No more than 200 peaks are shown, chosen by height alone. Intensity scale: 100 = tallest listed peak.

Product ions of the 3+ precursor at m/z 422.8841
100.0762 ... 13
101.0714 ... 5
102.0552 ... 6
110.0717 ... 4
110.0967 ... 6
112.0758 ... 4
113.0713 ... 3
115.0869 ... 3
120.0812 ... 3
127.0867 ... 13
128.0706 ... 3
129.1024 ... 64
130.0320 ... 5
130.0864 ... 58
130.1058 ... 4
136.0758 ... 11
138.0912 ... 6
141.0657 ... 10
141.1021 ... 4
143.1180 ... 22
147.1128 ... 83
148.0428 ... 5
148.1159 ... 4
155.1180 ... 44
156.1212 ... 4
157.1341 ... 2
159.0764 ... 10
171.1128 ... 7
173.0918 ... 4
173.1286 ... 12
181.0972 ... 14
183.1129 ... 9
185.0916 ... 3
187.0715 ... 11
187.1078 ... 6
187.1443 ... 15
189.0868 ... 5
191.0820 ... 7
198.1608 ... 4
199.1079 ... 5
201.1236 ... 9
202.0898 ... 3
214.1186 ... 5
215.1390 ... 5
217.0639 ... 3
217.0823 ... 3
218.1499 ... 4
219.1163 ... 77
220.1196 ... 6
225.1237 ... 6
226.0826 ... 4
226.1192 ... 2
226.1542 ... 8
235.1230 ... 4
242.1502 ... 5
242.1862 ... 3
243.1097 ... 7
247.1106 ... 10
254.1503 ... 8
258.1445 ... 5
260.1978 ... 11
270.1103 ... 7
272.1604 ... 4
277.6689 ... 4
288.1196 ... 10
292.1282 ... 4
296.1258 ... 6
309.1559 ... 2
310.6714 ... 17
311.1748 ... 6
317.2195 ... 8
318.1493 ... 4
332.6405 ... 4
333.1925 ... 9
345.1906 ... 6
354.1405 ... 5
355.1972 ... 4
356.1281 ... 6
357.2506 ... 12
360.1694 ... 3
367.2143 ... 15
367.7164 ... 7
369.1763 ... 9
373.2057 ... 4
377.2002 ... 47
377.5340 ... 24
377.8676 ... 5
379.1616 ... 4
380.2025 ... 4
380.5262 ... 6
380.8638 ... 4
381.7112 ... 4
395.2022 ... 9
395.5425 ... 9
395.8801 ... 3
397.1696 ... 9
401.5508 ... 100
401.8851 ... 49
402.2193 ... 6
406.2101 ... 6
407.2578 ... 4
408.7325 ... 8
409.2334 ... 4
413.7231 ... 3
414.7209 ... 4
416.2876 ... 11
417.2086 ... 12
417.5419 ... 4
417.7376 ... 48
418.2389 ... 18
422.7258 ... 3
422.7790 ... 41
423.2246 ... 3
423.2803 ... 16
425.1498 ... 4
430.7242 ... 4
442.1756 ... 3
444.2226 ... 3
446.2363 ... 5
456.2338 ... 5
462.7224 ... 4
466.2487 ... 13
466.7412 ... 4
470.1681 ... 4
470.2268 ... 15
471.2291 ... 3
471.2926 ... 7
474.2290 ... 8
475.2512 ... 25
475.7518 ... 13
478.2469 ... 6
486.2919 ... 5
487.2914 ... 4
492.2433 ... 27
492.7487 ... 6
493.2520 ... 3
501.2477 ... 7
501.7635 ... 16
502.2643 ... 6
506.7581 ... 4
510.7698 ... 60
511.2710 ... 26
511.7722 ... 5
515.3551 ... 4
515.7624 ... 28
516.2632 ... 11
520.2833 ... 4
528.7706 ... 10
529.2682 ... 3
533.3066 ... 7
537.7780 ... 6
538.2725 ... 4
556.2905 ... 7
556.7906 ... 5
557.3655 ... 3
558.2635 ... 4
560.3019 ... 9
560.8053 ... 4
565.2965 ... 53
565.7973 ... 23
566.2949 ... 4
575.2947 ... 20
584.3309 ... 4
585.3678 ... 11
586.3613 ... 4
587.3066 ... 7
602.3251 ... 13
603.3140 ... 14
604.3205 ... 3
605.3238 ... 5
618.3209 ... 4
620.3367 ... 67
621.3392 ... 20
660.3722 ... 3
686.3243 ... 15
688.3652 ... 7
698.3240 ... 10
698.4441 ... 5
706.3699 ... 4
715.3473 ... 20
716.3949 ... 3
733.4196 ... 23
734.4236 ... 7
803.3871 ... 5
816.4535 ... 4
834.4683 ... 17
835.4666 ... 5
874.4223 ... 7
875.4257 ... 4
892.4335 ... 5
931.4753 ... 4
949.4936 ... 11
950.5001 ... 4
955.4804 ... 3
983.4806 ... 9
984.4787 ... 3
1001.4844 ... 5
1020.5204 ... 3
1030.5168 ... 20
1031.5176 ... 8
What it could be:
#1 M[Oxidation]VADTISRTEK (0.99)
Mods: oxidation on M1; Elemental formula: C51H91N15O20S; Theoretical neutral mass: 1265.6286 Da; Precursor error: +1.5 ppm; Share of listed intensity explained: 56%; Source protein: Villin-1 (VIL1, P09327); Location: 572-582; Order not fixed by the main ion series: T9-E10
Assigned peaks: y1 +K (147.1128), y3 +TE (377.2002), y4 +R (533.3066), y5 +S (620.3367), y5++ (310.6714), y6 +I (733.4196), y6++ (367.2143), y7 +T (834.4683), y7++ (417.7376), y8 +D (949.4936), y8++ (475.2512), y9++ +A (510.7698), y10++ +V (560.3019), b2 +M[Oxidation]V (247.1106), b3 +A (318.1493), y1-H2O (129.1024), y1-NH3 (130.0864), y2-H2O (258.1445), y5-H2O (602.3251), y5-NH3 (603.3140), y6-NH3 (716.3949), y7-H2O (816.4535), y7-H2O++ (408.7325), y8-H2O++ (466.2487), y8-NH3++ (466.7412), y9-H2O++ (501.7635), b2-CH4SO (183.1129), b3-CH4SO (254.1503), b4-CH4SO (369.1763), b5-CH4SO (470.2268), a2 (219.1163), precursor-CH4SO+++ (401.5508), precursor-NH3+++ (417.2086), internal-VA-CO (143.1180), internal-AD-CO (159.0764), internal-VA (171.1128), internal-IS-CO (173.1286), internal-AD (187.0715), internal-TI-CO (187.1443), internal-DT-CO (189.0868), internal-IS (201.1236), internal-TI (215.1390), internal-DT (217.0823), internal-ADT-H2O (270.1103), internal-ADT (288.1196), internal-SRT (345.1906), internal-SRTE (474.2290), immonium E (102.0552), y1-H2O M+1 (130.1058), y1 M+1 (148.1159), a2 M+1 (220.1196), y5++ M+1 (311.1748), y6++ M+1 (367.7164), precursor-CH4SO+++ M+1 (401.8851), precursor-CH4SO+++ M+2 (402.2193), y7-H2O++ M+1 (409.2334), precursor-NH3+++ M+1 (417.5419), y7++ M+1 (418.2389), b5-CH4SO M+1 (471.2291), y8++ M+1 (475.7518), y9-H2O++ M+1 (502.2643), y9++ M+1 (511.2710), y9++ M+2 (511.7722), y10++ M+1 (560.8053), y5-NH3 M+1 (604.3205), y5 M+1 (621.3392), y6 M+1 (734.4236), y7 M+1 (835.4666), y8 M+1 (950.5001)

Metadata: The biological material was derived from Homo sapiens. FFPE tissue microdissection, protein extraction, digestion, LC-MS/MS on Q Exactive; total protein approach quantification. Proteins were subjected to digestion with trypsin. MS2 fragmentation method: HCD.